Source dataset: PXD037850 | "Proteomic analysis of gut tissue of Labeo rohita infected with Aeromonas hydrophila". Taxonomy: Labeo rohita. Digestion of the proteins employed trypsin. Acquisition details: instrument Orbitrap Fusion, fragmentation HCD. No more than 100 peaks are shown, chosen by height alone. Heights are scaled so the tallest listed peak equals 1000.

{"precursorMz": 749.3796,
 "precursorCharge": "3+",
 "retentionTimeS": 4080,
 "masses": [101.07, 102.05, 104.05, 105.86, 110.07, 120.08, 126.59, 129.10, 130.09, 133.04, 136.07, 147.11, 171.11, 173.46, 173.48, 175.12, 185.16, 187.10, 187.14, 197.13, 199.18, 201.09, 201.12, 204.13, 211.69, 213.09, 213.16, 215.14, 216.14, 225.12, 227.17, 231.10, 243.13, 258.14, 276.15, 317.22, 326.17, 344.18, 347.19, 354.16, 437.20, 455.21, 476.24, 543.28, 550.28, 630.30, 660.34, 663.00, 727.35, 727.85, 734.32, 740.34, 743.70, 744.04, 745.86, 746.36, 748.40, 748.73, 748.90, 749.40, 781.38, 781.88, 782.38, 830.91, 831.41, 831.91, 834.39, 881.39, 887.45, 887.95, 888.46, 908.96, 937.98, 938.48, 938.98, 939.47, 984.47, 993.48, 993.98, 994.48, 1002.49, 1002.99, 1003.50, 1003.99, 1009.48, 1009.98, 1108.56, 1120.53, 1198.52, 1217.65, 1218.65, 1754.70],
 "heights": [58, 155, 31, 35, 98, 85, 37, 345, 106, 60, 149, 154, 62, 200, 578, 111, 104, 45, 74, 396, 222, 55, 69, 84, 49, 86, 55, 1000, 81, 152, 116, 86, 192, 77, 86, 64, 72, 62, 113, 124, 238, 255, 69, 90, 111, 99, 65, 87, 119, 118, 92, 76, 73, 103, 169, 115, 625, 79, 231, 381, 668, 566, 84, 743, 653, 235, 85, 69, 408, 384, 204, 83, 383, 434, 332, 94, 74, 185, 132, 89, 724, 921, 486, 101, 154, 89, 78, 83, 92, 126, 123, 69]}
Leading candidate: EIETLVAEIEKEKEEEAEK
Posterior probability: 99%
Molecular formula: C96H160N22O39 | Calculated mass: 2245.1213 Da | Precursor mass error: -1.9 ppm | Share of listed intensity explained: 65% | Backbone bonds with an ion: 10 of 18 | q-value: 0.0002 | Protein match: Proteasome subunit alpha type-7 (H4Q32_014644, A0ABQ8LQF1) | Protein's organism: Labeo rohita | Residues the ladder does not order: E1-I2, E8-K13
Fragment assignments: 147.11 -> y1, 276.15 -> y2, 347.19 -> y3, 734.32 -> y6, 745.86 -> y12^2, 781.38 -> y13^2, 830.91 -> y14^2, 887.45 -> y15^2, 937.98 -> y16^2, 1002.49 -> y17^2, 243.13 -> b2, 129.10 -> y1-18, 130.09 -> y1-17, 258.14 -> y2-18, 993.48 -> y17-18^2, 225.12 -> b2-18, 354.16 -> b3-18, 455.21 -> b4-18, 102.05 -> a1, 215.14 -> a2, 344.18 -> a3, 743.70 -> precursor-17^3, 171.11 -> internal VA, 185.16 -> internal LV-28, 201.09 -> internal AE, 213.09 -> internal ET-18, 213.16 -> internal LV, 231.10 -> internal ET, 216.14 -> a2+i, 744.04 -> precursor-17^3+i, 746.36 -> y12^2+i, 781.88 -> y13^2+i, 782.38 -> y13^2+2i, 831.41 -> y14^2+i, 831.91 -> y14^2+2i, 887.95 -> y15^2+i, 888.46 -> y15^2+2i, 938.48 -> y16^2+i, 938.98 -> y16^2+2i, 993.98 -> y17-18^2+i, 994.48 -> y17-18^2+2i, 1002.99 -> y17^2+i, 1003.50 -> y17^2+2i